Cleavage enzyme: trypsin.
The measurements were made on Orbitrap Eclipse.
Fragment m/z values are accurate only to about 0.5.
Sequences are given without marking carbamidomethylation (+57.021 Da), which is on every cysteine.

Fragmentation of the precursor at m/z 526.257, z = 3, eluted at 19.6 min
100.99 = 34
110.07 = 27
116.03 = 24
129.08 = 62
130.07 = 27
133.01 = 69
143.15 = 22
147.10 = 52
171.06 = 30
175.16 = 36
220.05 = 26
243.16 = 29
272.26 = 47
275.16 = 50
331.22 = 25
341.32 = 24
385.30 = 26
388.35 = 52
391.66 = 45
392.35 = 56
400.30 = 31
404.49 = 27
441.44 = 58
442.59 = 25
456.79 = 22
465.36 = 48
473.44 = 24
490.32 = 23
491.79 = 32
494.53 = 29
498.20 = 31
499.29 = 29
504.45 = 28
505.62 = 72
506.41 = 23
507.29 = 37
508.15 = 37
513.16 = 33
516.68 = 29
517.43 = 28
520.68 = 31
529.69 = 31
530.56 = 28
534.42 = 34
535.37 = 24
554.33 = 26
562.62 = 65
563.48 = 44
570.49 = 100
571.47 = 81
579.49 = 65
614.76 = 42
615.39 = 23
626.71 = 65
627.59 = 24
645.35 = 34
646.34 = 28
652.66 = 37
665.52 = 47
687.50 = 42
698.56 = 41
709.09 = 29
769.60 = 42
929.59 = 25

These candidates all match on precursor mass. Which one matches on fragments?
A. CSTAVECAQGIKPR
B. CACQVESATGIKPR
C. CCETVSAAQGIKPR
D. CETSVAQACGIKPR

A, CSTAVECAQGIKPR.

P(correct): 99%
Identified fragments:
a_1 133.01
y_1 175.16
a_2 220.05
y_2 272.26
b_3-18 331.22
y_7(2+) 385.30
y_3 400.30
y_8(2+) 465.36
b_9(2+) 504.45
precursor-18(3+) 520.68
y_9(2+) 529.69
y_5 570.49
y_10(2+) 579.49
y_11(2+) 614.76
y_12(2+) 665.52
y_6 698.56
y_13(2+) 709.09
y_7 769.60
y_8 929.59